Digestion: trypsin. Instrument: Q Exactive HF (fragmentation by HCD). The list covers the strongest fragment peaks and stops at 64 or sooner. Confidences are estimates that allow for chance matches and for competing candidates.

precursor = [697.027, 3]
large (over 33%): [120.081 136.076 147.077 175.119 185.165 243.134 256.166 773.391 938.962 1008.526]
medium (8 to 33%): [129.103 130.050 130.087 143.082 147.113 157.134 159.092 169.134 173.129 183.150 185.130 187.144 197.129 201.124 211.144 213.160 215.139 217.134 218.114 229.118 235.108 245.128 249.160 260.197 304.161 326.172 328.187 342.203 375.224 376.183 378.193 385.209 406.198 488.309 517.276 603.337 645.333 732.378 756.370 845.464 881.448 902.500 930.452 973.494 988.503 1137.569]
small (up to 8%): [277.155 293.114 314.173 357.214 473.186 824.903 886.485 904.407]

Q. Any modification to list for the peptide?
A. No, nothing to report.

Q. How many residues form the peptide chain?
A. 17 amino acid residues.

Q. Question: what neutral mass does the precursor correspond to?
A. M = (m/z − 1.00728) × 3 = 2088.059 Da.

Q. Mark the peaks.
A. 120.08 (F immonium), 175.12 (y1), 185.17 (a2), 213.16 (b2), 304.16 (y2), 328.19 (b3), 378.19 (y6-H2O(2+)), 517.28 (y4), 645.33 (y5), 756.37 (y6-NH3), 773.39 (y6), 824.90 (y13(2+)), 881.45 (y14(2+)), 886.49 (y7), 930.45 (y15-NH3(2+)), 938.96 (y15(2+)), 988.50 (b8)

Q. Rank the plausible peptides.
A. LVDLERDFQSLQQNVER - 0.99

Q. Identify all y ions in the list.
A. y1, y2, y4, y5, y6, y7, y13, y14 and y15.